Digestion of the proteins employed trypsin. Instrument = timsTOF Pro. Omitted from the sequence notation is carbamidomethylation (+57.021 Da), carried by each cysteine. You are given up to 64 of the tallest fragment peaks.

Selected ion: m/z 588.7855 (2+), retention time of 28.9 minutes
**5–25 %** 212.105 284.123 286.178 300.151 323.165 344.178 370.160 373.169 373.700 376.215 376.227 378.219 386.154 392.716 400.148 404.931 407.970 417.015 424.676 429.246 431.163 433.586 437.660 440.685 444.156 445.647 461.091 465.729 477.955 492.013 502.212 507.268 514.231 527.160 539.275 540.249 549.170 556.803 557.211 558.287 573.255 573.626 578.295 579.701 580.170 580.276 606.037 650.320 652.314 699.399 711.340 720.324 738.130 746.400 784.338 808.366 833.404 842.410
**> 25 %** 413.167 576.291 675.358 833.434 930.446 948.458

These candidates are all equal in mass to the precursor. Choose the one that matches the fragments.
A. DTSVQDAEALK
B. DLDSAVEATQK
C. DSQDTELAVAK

Selected: B, DLDSAVEATQK. Matched b and y ions: 0 for A, 8 for B and 0 for C.

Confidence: almost certain
Peaks accounted for:
300.15 internal AVE
373.17 internal DSAV
373.70 y7(2+)
376.22 y3
413.17 b4-18
429.25 y4-18
465.73 y9-18(2+)
502.21 b5
558.29 y5-18
576.29 y5
580.28 precursor-17(2+)
675.36 y6
746.40 y7
833.43 y8
930.45 y9-18
948.46 y9